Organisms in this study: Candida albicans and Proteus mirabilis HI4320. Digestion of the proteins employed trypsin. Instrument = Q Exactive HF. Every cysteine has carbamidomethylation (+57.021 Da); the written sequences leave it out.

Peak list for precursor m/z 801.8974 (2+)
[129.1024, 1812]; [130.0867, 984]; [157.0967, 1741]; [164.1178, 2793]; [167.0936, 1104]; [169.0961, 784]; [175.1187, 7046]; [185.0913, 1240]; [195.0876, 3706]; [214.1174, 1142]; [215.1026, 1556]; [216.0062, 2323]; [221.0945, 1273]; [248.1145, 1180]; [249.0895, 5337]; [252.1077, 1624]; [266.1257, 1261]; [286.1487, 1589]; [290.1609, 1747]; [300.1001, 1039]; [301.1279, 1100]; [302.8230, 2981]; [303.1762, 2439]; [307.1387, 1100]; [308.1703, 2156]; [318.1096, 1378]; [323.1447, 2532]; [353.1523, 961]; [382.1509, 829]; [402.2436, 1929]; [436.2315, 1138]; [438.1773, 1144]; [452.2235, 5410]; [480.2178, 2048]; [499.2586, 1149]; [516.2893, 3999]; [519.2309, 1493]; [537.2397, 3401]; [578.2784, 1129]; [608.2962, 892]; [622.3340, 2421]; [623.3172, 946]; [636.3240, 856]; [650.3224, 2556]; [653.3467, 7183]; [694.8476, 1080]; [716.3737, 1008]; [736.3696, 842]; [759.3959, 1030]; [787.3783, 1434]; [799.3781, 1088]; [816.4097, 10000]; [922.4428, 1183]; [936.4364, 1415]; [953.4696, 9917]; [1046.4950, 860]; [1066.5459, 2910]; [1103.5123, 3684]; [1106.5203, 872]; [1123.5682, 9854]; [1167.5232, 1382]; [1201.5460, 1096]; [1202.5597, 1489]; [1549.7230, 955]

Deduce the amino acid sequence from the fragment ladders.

Since the precursor at m/z 801.8974 has charge 2+, its neutral mass is 1601.780 Da.

y ladder, starting at 19.018 for water plus a proton, read from the C-terminus:
y1 175.1187: +156.1009 = R
y2 303.1762: +128.0575 = Q
y3 402.2436: +99.0674 = V
y4 516.2893: +114.0457 = N
y5 653.3467: +137.0574 = H
y6 816.4097: +163.0630 = Y
y7 953.4696: +137.0599 = H
y8 1066.5459: +113.0763 = L/I
y9 1123.5682: +57.0223 = G
Taking the last y ion from MH+ leaves 479.22 = a gap, not read here

The b-ion series, read from the N-terminus, with a start of 1.007 (one proton):
b2 215.1026: +214.0953 = a mass that would fit D + V
b? 480.2178: +265.1152 = a mass that would fit H + Q
b? 537.2397: +57.0219 = G
b? 650.3224: +113.0827 = L/I
b? 787.3783: +137.0559 = H
b? 1201.5460: +414.1677 = a gap, not read here
Taking water and the last b ion from MH+ leaves 383.23 = a gap, not read here

Sequence with mass gaps: [gap 214.0953][gap 265.1152]GLHYHNVQR. Mass does not tell L from I, so L stands for either.

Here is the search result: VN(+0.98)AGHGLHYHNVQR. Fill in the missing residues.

214.0953 = VN(+0.98) (calculated 214.095)
265.1152 = AGH (calculated 265.117)
Peptide mass: 1601.781 Da (calculated).

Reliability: 0.98
Annotated peaks: 167.0936 [int(GH-CO)]; 175.1187 [y1]; 195.0876 [int(GH)]; 214.1174 [int(NV)]; 215.1026 [b2]; 252.1077 [int(HN)]; 266.1257 [int(AGH)]; 286.1487 [y2-NH3]; 301.1279 [int(HY)]; 303.1762 [y2]; 308.1703 [int(HGL)]; 323.1447 [int(AGHG)]; 402.2436 [y3]; 452.2235 [a5]; 480.2178 [b5]; 499.2586 [y4-NH3]; 516.2893 [y4]; 519.2309 [b6-H2O]; 537.2397 [b6]; 636.3240 [y5-NH3]; 650.3224 [b7]; 653.3467 [y5]; 694.8476 [y12 2+]; 787.3783 [b8]; 799.3781 [y6-NH3]; 816.4097 [y6]; 936.4364 [y7-NH3]; 953.4696 [y7]; 1066.5459 [y8]; 1123.5682 [y9]; 1201.5460 [b11]; 1202.5597 [b11 isotope]